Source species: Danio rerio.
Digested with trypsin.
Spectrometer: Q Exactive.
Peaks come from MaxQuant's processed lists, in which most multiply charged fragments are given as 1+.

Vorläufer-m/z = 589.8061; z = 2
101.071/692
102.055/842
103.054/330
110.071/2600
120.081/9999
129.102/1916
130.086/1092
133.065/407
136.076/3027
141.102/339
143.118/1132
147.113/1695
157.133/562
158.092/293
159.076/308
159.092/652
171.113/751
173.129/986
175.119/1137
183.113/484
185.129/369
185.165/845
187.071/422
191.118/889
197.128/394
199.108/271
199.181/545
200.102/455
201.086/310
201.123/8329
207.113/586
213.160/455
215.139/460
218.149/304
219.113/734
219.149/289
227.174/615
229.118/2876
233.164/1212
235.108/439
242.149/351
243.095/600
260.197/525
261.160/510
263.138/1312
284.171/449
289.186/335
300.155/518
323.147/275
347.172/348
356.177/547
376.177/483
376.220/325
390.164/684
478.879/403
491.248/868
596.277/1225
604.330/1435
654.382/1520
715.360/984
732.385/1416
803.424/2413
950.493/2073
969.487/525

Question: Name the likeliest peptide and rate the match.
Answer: DIFAQLDSAAK [0.99]

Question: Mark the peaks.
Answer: 101.071 (Imm-Q), 120.081 (Imm-F), 129.102 (y1-H2O), 130.086 (y1-NH3), 147.113 (y1), 159.076 (SA internal), 191.118 (FA-CO internal), 200.102 (AQ internal), 201.123 (a2), 218.149 (y2), 219.113 (FA internal), 229.118 (b2), 233.164 (IF-CO internal), 242.149 (QL internal), 261.160 (IF internal), 289.186 (y3), 347.172 (FAQ internal), 376.220 (y4), 491.248 (y5), 604.330 (y6), 715.360 (y7-NH3), 732.385 (y7), 803.424 (y8), 950.493 (y9)

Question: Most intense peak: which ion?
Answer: mz=120.081; ion=Imm-F; description=the immonium ion of phenylalanine

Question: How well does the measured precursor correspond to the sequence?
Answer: Against the calculated m/z of 589.8062, the error is -0.2 ppm.

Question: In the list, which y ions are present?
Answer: y1, y2, y3, y4, y5, y6, y7, y8 and y9.